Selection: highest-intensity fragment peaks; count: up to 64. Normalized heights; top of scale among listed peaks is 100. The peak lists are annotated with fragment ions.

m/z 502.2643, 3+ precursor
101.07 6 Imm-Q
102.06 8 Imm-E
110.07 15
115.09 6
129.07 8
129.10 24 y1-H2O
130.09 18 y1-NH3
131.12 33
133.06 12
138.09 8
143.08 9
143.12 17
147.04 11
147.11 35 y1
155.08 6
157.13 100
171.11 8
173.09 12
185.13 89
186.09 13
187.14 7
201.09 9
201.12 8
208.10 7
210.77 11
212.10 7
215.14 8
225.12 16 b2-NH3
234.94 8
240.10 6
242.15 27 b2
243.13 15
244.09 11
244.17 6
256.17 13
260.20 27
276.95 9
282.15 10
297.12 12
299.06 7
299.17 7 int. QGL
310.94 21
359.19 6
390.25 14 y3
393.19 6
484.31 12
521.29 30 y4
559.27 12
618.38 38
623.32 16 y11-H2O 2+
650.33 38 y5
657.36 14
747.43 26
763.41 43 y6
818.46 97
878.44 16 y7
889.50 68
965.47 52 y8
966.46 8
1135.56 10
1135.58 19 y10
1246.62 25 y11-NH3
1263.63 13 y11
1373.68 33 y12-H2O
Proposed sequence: IQQGLSDLEMSRK
Reliability: 99%
Calculated monoisotopic mass: 1503.7715 Da
Precursor error: -0.3 ppm
Intensity explained: 34%
Taxon: Bacillus subtilis
Neutral mass: 1503.771 Da

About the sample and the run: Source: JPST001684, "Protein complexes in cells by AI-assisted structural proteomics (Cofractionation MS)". organism=Bacillus subtilis subsp. subtilis str. 168. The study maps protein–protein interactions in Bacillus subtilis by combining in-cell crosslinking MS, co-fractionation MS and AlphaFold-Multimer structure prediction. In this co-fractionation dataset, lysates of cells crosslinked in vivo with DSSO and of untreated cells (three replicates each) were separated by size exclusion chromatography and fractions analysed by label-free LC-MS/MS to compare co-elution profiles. Recorded for this sample: strain: 168. Enzymatic digestion was performed using trypsin. Spectra from Q Exactive.